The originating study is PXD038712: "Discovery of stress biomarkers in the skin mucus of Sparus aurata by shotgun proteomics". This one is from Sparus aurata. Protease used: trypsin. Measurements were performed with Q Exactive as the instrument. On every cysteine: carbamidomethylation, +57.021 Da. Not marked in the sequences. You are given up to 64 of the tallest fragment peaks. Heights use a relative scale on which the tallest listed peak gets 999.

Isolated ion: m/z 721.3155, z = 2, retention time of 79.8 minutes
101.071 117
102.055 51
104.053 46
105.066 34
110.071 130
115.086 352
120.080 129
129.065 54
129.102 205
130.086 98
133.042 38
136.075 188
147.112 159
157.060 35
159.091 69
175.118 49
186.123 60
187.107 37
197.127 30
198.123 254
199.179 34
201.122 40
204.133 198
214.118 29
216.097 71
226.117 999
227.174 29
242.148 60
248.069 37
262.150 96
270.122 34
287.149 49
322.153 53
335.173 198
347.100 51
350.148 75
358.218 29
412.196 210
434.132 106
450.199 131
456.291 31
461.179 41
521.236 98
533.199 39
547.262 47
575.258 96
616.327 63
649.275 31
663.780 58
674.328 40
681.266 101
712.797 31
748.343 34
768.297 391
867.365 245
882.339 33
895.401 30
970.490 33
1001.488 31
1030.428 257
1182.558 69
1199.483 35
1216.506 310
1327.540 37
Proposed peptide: PQWYVSCADMGK
ID confidence: very high
Mass error: -0.1 ppm
Cleavages seen: 10 of 11
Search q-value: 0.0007
Protein match: Valine--tRNA ligase (VARS1, A0A671YKS2)
Residues: 683-694
Organism: Sparus aurata
Precursor neutral mass: 1440.616 Da
Stretches of unproven order: P1-Q2
Annotated peaks: 147.11 y1 | 204.13 y2 | 335.17 y3 | 450.20 y4 | 521.24 y5 | 681.27 y6 | 768.30 y7 | 867.37 y8 | 1030.43 y9 | 1216.51 y10 | 226.12 b2 | 412.20 b3 | 575.26 b4 | 674.33 b5 | 129.10 y1-H2O | 130.09 y1-NH3 | 186.12 y2-H2O | 187.11 y2-NH3 | 1199.48 y10-NH3 | 1327.54 y11-NH3 | 663.78 y11-H2O²⁺ | 198.12 a2 | 547.26 a4 | 712.80 precursor-NH3²⁺ | 248.07 int(SC) | 322.15 int(WY-CO) | 347.10 int(CAD) | 350.15 int(WY) | 434.13 int(SCAD) | 101.07 Imm-Q | 104.05 Imm-M | 133.04 Imm-C(cam) | 136.08 Imm-Y | 159.09 Imm-W